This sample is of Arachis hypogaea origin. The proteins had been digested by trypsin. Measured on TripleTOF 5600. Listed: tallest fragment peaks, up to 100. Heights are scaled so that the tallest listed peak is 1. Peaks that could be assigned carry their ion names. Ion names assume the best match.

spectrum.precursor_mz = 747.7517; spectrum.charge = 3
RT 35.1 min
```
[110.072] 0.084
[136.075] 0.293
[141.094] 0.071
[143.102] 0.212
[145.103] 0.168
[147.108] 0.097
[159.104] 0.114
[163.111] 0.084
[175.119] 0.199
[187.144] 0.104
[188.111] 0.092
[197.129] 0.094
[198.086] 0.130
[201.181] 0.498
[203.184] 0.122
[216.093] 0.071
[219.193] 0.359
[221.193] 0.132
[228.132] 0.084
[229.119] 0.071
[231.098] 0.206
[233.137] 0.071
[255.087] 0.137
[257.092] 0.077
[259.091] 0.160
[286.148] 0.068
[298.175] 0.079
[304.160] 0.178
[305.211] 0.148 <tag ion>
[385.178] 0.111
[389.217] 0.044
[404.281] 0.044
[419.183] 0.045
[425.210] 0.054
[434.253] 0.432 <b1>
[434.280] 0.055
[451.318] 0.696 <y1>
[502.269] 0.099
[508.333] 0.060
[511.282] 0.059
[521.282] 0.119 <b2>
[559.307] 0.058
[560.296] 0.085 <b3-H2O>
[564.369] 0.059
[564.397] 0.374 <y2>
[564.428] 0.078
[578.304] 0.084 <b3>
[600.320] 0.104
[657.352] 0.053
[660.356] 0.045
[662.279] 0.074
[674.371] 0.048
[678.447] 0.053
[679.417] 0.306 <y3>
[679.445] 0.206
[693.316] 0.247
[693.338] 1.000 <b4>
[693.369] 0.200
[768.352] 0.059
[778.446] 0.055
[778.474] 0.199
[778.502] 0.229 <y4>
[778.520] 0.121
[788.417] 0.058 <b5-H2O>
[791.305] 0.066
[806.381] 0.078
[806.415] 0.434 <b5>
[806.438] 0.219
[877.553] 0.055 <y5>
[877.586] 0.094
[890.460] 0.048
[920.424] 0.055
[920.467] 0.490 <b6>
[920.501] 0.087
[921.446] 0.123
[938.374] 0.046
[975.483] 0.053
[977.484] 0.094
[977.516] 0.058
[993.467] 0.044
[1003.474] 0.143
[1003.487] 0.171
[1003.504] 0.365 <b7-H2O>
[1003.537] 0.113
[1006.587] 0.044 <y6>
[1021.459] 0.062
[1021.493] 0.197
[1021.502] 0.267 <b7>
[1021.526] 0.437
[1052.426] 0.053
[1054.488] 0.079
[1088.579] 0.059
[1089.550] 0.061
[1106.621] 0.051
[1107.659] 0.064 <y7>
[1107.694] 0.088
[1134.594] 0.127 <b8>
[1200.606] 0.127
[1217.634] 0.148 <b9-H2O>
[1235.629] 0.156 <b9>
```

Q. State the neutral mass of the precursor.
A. It is 2240.233 Da, since (m/z − 1.00728) × 3 gives that value.

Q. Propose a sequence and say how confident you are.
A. (+304.21)-ESGDINTITEVVDLK(+304.21), probability 99%

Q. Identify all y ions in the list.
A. y1, y2, y3, y4, y5, y6 and y7.